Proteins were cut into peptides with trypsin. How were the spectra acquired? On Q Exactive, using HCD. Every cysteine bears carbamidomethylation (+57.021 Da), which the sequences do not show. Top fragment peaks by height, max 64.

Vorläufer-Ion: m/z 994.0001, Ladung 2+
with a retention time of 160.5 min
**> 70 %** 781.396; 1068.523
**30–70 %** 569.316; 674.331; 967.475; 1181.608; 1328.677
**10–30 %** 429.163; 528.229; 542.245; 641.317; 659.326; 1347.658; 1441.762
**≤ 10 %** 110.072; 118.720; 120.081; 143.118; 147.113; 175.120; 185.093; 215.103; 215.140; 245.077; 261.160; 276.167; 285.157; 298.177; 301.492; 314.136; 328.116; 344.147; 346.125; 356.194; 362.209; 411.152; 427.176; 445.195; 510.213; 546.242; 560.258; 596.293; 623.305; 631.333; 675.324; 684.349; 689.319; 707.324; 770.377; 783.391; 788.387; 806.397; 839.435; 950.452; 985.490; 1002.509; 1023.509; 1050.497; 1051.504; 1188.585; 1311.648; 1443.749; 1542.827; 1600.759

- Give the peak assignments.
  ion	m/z
imm H	110.072
imm F	120.081
y1+	175.120
b2+	215.103
int TL	215.140
int DE	245.077
int LF	261.160
y2+	276.167
int DET-H2O	328.116
b3+	344.147
int DET	346.125
int TLF	362.209
b4+	445.195
b5-H2O+	528.229
b5+	546.242
y5+	569.316
a6+	631.333
b6-H2O+	641.317
b6+	659.326
y6+	684.349
y7+	781.396
b7-H2O+	788.387
b7+	806.397
y8-NH3+	950.452
y8+	967.475
p-NH3++	985.490
b9-H2O+	1002.509
y9-NH3+	1051.504
y9+	1068.523
y10+	1181.608
b10-H2O+	1188.585
y11-NH3+	1311.648
y11+	1328.677
y12+	1441.762

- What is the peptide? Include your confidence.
  VDETTLFLTWPDGHVTR
How sure: 0.99

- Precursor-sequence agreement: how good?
  The m/z should be 993.9996 in theory, so the error is +0.5 ppm.

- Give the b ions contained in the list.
  b2, b3, b4, b5, b6 and b7.

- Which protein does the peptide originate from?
  Trimethyllysine dioxygenase, mitochondrial (TMLHE, Q5F4B3, Gallus gallus), residues 108 to 124.